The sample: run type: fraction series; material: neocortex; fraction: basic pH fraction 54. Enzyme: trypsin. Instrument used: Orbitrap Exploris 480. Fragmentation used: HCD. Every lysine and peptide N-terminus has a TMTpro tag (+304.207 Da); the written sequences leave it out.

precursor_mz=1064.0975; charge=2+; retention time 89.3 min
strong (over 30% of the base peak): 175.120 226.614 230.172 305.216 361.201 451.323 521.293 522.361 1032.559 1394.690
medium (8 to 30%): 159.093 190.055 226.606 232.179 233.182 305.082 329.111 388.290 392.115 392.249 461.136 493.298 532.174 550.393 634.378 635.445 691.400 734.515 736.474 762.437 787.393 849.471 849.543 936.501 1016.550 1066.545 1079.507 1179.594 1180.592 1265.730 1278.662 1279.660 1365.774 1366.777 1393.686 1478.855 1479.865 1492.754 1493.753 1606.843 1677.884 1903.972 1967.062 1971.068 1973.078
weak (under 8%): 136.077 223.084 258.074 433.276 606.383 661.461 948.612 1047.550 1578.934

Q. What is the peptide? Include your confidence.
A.
1. SELGASSENVDVIAK - almost certain

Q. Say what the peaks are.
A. 451.323 y1, 522.361 y2, 521.293 b2, 305.216 cleaved tag, 1366.777 y10 isotope, 635.445 y3, 762.437 b5, 691.400 b4, 1393.686 b11, 634.378 b3, 734.515 y4, 1365.774 y10, 849.471 b6, 392.249 b1, 849.543 y5, 1279.660 b10 isotope, 493.298 a2, 1179.594 b9, 1492.754 b12, 1278.662 b10, 936.501 b7, 606.383 a3, 948.612 y6

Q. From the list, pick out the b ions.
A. b1, b2, b3, b4, b5, b6, b7, b9, b10, b11 and b12.

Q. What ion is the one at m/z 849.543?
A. The identity of the m/z 849.543 peak is y5: the last 5 residues (DVIAK), charge 1+.

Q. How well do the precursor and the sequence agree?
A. Theoretical m/z 1064.0931; mass error +4.2 ppm.